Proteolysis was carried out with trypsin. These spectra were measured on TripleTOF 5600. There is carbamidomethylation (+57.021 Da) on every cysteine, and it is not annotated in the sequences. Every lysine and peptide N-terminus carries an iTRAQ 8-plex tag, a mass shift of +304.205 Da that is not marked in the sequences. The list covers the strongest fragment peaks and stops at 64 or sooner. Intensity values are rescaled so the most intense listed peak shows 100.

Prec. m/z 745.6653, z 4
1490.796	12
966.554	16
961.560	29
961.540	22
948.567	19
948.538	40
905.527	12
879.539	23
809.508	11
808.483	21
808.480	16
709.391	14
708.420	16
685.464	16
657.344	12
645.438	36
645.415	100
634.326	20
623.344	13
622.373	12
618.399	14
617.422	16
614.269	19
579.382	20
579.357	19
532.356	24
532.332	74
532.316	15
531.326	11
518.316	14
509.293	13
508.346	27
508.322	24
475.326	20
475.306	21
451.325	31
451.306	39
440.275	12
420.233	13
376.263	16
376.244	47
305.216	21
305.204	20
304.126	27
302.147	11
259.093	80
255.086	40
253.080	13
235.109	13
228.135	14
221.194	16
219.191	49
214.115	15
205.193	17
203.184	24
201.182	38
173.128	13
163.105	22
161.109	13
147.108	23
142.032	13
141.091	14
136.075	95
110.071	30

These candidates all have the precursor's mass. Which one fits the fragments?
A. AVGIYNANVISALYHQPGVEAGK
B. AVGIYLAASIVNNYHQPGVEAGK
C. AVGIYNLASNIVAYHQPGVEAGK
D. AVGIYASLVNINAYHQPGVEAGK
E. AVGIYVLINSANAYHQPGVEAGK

D, AVGIYASLVNINAYHQPGVEAGK.

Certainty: firm, 99%
Peaks accounted for: H immonium at 110.071; Y immonium at 136.075; b1 at 376.244; y1 at 451.325; b2 at 475.326; y2 at 508.346; b3 at 532.332; y3 at 579.382; b4 at 645.415; y4 at 708.420; b5 at 808.483; b6 at 879.539; b7-H2O at 948.538; y7 at 961.560; b7 at 966.554